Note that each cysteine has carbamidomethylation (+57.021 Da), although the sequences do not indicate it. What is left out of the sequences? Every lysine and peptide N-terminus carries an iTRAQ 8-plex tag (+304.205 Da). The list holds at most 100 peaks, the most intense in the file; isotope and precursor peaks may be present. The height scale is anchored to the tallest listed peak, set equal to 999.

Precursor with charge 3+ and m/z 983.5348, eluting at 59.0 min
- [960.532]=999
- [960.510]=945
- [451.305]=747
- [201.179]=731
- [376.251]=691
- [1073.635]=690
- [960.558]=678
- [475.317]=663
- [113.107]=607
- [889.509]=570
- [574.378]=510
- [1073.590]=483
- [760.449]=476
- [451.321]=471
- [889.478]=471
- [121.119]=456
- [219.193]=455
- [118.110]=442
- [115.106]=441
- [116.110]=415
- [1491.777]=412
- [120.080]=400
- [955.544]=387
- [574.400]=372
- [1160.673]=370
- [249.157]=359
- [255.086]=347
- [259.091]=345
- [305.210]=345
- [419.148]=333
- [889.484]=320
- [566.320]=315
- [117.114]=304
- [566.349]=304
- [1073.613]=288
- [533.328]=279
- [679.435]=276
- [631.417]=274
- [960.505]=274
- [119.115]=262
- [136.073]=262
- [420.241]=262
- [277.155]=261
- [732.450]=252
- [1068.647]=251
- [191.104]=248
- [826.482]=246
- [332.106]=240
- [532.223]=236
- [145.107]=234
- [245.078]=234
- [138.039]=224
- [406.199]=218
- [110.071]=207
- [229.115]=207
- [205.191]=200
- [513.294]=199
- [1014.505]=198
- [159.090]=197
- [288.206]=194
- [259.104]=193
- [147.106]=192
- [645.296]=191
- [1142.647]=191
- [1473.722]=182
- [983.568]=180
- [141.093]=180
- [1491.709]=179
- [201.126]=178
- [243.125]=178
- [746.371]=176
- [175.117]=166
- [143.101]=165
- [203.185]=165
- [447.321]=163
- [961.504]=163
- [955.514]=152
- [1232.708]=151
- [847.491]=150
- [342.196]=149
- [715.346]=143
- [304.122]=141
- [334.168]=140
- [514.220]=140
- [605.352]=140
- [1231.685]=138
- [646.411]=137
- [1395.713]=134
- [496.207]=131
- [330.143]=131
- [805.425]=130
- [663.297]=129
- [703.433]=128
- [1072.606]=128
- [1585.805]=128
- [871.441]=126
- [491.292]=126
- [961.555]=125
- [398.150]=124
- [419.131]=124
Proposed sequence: AVVGEEALSSEDLLYLEFLDK
Est. probability: 0.99
PTMs: only the fixed ones
Formula: C120[13C]14H214N28[15N]2O43
Theoretical neutral mass: 2947.5891 Da
Bonds covered: 15 of 20
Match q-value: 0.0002
Observed mass: 2947.583 Da
Residues the ladder does not order: S9-D12, Y15-L16
Labelled peaks: 113.107 = reporter, 115.106 = reporter, 116.110 = reporter, 117.114 = reporter, 118.110 = reporter, 119.115 = reporter, 121.119 = reporter, 136.073 = Imm-Y, 332.106 = internal SED, 376.251 = b1, 406.199 = internal YLE, 447.321 = a2, 451.321 = y1, 475.317 = b2, 566.349 = y2, 574.378 = b3, 631.417 = b4, 679.435 = y3, 760.449 = b5, 826.482 = y4, 889.484 = b6, 955.544 = y5, 960.532 = b7, 1073.613 = b8, 1142.647 = b9-H2O, 1231.685 = y7, 1473.722 = b12-H2O, 1491.777 = b12

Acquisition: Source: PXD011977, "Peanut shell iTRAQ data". Sample origin: Arachis hypogaea. Conditions of this sample: run type: fraction series; material: shell; extract: high-pH reversed-phase peptide fraction; itraq channels: mixed treatment conditions. Protease for the digest: trypsin. Instrument of acquisition: TripleTOF 5600.